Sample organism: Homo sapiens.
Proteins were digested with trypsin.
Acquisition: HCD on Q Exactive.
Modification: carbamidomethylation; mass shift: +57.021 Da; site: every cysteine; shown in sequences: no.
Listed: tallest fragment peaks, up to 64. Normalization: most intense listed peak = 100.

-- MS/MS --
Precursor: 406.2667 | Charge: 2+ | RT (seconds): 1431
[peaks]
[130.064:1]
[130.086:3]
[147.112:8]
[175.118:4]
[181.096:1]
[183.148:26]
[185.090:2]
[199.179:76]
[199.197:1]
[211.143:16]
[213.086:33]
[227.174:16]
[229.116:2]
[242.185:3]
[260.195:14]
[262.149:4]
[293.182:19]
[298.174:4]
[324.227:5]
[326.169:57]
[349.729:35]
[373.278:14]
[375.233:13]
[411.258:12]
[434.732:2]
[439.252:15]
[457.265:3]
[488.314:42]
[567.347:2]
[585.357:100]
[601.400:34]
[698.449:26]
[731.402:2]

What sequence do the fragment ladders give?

Charge 2+ and m/z 406.2667 put the neutral mass of the precursor at 810.519 Da.

In the y series, reading runs from the C-terminus and begins at water plus a proton (19.018):
y1 147.112: +128.094 = K
y2 260.195: +113.083 = L/I
y3 373.278: +113.083 = L/I
y5 585.357: +212.079 = possibly D + P (order not shown)
From: last y ion; to: whole peptide (MH+); difference: 226.17 = maybe L/I + L/I

From a start of one proton (1.007), the b ions read from the N-terminal end:
b2 227.174: +226.167 = maybe L/I + L/I
b3 324.227: +97.053 = P
b4 439.252: +115.025 = D
Gap between the last b ion and the whole peptide (MH+, less water): 354.26 = a gap, left open

Putting the steps together: {226.167}PDLLK. This is not a full sequence. Mass does not tell L from I, so L stands for either.

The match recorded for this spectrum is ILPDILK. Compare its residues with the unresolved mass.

226.167: IL, 226.168 by calculation
Whole peptide: calculated 810.521 Da, measured 810.519.

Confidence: 0.99
Peak assignments:
| m/z | ion |
|---|---|
| 130.09 | y1-NH3+ |
| 147.11 | y1+ |
| 183.15 | internal LP-CO |
| 185.09 | internal PD-CO |
| 199.18 | a2+ |
| 211.14 | internal LP |
| 213.09 | internal PD |
| 227.17 | b2+ |
| 229.12 | internal DI |
| 242.19 | y2-H2O+ |
| 260.20 | y2+ |
| 293.18 | y5++ |
| 324.23 | b3+ |
| 326.17 | internal LPD |
| 373.28 | y3+ |
| 411.26 | a4+ |
| 439.25 | b4+ |
| 567.35 | y5-H2O+ |
| 585.36 | y5+ |